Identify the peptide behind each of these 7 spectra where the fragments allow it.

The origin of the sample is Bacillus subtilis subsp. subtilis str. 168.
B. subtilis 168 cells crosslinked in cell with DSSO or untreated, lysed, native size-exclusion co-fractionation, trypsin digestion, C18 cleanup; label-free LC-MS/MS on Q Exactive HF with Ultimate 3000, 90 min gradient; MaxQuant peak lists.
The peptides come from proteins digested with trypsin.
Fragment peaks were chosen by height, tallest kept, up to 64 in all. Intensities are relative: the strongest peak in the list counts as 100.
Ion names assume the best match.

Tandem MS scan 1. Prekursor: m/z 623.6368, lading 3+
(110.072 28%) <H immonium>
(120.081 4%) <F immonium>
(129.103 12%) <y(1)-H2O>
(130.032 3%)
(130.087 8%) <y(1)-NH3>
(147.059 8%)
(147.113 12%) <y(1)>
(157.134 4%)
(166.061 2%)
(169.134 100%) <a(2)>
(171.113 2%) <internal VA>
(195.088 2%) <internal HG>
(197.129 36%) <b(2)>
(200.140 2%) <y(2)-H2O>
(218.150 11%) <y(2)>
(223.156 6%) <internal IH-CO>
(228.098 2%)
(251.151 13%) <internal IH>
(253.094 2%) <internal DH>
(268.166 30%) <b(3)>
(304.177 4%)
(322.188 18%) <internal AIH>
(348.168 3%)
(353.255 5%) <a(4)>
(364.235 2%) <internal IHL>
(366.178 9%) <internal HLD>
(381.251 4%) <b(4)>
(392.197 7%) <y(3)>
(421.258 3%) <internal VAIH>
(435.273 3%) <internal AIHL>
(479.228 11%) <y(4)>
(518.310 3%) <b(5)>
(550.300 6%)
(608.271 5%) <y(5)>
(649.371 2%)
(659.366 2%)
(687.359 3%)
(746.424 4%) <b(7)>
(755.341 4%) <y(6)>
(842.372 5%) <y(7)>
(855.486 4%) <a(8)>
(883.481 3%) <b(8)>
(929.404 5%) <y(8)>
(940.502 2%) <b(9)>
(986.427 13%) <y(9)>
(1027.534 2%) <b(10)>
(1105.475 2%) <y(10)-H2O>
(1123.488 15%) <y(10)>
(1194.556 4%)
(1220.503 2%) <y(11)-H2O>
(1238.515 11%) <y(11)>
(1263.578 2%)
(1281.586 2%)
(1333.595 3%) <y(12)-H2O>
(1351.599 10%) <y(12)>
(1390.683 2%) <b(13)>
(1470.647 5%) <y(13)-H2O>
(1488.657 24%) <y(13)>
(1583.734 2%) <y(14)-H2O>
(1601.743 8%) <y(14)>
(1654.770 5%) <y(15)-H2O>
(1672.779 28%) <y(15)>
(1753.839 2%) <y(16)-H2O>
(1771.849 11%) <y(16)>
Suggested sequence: PVAIHLDHGSSFESC[+71.0371]AK (strong, 90%)

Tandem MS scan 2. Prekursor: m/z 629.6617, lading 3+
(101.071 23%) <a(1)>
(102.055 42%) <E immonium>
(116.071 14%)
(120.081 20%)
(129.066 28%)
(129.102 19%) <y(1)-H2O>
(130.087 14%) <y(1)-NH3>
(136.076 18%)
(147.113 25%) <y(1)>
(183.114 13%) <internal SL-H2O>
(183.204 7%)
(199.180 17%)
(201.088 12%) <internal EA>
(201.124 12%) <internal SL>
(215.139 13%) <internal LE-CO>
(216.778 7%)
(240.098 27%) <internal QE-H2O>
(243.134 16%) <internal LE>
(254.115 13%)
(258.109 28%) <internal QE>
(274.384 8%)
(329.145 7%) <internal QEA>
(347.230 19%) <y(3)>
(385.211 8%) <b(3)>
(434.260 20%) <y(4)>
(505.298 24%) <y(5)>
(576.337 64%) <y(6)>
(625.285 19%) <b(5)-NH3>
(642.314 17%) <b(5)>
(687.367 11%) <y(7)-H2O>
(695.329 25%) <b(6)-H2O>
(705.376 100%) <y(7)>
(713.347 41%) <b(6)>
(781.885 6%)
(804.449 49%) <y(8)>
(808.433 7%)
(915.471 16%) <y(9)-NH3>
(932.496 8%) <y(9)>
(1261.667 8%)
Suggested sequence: QLE[Methyl]QEALEQVEAASSLK (moderate, 80%); else QLEQE[Methyl]ALEQVEAASSLK (very weak, 10%)

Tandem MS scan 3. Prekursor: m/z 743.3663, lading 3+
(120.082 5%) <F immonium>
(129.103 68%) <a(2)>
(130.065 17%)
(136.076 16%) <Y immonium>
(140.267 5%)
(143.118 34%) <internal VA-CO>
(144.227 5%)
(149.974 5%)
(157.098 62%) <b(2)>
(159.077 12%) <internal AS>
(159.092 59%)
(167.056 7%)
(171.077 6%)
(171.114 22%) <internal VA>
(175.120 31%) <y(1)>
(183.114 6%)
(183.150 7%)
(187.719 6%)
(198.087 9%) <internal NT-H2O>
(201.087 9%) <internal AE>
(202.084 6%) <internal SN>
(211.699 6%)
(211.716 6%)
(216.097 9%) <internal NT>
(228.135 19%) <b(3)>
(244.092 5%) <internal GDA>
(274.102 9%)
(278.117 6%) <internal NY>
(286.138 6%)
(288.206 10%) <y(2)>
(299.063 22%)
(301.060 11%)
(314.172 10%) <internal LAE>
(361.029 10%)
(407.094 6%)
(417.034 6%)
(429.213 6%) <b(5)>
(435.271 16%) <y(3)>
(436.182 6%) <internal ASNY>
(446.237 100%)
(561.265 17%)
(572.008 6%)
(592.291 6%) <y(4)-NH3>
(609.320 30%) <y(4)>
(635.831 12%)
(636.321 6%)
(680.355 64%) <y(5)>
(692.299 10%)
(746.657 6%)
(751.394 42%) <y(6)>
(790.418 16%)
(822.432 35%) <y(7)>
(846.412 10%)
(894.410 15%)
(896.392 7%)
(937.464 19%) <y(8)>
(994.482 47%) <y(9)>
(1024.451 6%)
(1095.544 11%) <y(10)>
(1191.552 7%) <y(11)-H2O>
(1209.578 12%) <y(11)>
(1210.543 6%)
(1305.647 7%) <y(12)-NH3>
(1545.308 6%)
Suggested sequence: GVASNYLAELNTGDAAAC[+71.0371]FIR via the M+1 peak (strong, 90%)

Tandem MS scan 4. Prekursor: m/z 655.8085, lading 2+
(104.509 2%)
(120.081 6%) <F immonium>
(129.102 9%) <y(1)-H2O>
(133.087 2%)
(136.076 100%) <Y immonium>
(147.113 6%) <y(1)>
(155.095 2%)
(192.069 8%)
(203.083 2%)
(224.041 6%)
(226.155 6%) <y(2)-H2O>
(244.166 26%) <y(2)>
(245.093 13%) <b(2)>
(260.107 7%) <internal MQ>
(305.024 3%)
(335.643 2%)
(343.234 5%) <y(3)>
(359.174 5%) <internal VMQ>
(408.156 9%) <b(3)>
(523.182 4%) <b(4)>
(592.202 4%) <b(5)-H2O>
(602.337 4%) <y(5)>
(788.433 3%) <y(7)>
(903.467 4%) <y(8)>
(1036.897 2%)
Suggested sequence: FN[Ammonia-loss]YDSVMQVPK (moderate, 75%)

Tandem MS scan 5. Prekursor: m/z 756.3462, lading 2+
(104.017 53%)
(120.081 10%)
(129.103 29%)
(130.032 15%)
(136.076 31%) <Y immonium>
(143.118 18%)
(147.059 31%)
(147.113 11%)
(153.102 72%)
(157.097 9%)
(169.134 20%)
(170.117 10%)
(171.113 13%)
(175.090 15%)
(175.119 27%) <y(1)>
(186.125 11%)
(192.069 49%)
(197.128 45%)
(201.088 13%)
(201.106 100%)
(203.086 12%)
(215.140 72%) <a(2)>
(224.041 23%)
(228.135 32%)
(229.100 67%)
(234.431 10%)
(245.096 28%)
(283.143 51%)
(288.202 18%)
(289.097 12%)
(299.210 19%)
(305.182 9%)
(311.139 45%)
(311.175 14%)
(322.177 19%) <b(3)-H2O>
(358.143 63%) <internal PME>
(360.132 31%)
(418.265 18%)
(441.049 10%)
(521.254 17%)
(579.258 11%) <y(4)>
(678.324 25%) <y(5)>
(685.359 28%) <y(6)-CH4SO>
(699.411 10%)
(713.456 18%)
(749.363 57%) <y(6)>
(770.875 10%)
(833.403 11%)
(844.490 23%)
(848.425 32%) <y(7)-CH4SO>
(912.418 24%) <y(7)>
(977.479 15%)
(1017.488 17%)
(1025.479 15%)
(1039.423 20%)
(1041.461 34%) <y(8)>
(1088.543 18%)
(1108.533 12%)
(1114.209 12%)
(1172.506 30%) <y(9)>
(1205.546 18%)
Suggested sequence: ELPMEYAVE[Methyl]M[Oxidation]NR (strong, 85%)

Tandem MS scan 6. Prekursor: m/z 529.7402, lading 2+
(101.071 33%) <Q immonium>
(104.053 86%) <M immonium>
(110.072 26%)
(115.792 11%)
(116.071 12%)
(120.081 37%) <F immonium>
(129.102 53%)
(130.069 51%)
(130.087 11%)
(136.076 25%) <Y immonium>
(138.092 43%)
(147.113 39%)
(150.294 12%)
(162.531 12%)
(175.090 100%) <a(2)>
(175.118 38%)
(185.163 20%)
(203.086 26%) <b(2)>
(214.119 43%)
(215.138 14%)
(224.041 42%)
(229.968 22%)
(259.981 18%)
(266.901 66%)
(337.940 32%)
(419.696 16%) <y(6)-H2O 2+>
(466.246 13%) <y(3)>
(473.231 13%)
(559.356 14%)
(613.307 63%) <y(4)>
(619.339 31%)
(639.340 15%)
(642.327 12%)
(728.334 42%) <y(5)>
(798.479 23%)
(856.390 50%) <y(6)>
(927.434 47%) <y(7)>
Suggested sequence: MAQDFNYR[Methyl] (very weak, 35%); else MAQD[Methyl]FNYR (very weak, 10%)

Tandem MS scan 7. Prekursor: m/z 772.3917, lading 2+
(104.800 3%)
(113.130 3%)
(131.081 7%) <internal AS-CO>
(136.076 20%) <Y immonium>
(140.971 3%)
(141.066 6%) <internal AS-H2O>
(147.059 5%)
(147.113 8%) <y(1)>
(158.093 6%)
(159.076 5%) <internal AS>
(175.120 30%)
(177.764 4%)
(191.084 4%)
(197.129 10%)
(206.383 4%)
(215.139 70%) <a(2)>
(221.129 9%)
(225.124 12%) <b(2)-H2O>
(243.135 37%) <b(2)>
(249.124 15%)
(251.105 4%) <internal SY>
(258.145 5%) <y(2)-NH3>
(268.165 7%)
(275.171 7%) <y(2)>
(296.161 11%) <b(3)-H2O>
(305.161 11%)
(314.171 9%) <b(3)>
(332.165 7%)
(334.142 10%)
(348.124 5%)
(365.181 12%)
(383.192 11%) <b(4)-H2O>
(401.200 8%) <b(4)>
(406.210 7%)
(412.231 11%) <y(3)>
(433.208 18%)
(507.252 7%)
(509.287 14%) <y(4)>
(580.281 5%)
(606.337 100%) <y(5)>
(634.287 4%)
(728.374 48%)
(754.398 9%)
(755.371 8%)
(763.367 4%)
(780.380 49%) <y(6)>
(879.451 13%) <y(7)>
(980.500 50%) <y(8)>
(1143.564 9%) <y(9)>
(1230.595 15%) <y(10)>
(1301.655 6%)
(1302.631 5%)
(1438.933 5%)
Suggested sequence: ELASYTVC[+71.0371]PPHQK (strong, 90%)